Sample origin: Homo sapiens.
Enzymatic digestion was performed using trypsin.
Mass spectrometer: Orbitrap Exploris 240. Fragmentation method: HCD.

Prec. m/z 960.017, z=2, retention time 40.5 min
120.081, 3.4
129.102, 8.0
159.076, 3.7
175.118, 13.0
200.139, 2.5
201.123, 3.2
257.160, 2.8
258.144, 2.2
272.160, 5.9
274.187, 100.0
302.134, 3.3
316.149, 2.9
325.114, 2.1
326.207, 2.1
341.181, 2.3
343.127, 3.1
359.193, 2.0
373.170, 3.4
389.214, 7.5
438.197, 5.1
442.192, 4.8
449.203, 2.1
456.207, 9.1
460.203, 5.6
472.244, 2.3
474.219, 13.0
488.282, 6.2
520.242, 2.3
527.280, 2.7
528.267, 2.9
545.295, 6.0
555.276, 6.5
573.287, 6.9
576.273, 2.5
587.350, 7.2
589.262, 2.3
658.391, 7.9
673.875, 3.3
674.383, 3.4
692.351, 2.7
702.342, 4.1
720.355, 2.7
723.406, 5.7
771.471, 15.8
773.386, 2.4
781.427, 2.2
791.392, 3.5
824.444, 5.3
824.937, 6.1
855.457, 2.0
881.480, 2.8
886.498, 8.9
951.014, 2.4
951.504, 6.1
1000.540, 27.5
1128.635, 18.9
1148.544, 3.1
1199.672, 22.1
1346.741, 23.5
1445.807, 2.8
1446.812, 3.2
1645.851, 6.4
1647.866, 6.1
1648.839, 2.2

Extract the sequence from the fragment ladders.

The uncharged mass of the precursor at m/z 960.017 (2+) is 1918.019 Da.

Reading the y ions from the C-terminus, with water plus a proton (19.018) as the start:
y1 175.118: +156.100 = R
y2 274.187: +99.069 = V
y3 389.214: +115.027 = D
y4 488.282: +99.068 = V
y5 587.350: +99.068 = V
y6 658.391: +71.041 = A
y7 771.471: +113.080 = L/I
y8 886.498: +115.027 = D
y9 1000.540: +114.042 = N
y10 1128.635: +128.095 = K
y11 1199.672: +71.037 = A
y12 1346.741: +147.069 = F
y13 1445.807: +99.066 = V
y15 1647.866: +202.059 = a gap that could be A + M, or D + S
Step from the final y ion to the whole peptide (MH+): 271.16 = a gap, not read here

b ladder (N-terminus first), start = proton (1.007):
b2 159.076: +158.069 = a gap that could be A + S, or G + T
b3 272.160: +113.084 = L/I
b4 359.193: +87.033 = S
b5 474.219: +115.026 = D
b6 573.287: +99.068 = V
b7 720.355: +147.068 = F
b8 791.392: +71.037 = A
b? 1645.851: +854.459 = a gap, not read here
Spacing between the final b ion and MH+ minus water: 255.17 = a gap that could be R + V

That gives (158.069 Da)LSDVFAKNDLAVVDVR; these steps do not settle the rest. Mass does not tell L from I, so L stands for either.

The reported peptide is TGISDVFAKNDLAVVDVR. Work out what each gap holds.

158.069 Da is TG, whose residues add up to 158.069.
The whole peptide comes to 1918.016 Da, against 1918.019 measured.

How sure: secure
Explained peaks: 120.081 is immonium F | 159.076 is b2 | 175.118 is y1 | 200.139 is AK internal | 201.123 is IS internal | 257.160 is y2-NH3 | 258.144 is GIS internal | 272.160 is b3 | 274.187 is y2 | 302.134 is SDV internal | 316.149 is ISD internal | 341.181 is b4-H2O | 359.193 is b4 | 373.170 is GISD internal | 389.214 is y3 | 449.203 is SDVF internal | 456.207 is b5-H2O | 474.219 is b5 | 488.282 is y4 | 545.295 is a6 | 555.276 is b6-H2O | 573.287 is b6 | 587.350 is y5 | 658.391 is y6 | 673.875 is y12++ | 702.342 is b7-H2O | 720.355 is b7 | 723.406 is y13++ | 771.471 is y7 | 773.386 is b8-H2O | 791.392 is b8 | 824.444 is y15++ | 886.498 is y8 | 951.014 is precursor-H2O++ | 951.504 is precursor-NH3++ | 1000.540 is y9 | 1128.635 is y10 | 1199.672 is y11 | 1346.741 is y12 | 1445.807 is y13 | 1446.812 is y13 M+1 | 1645.851 is b16 | 1647.866 is y15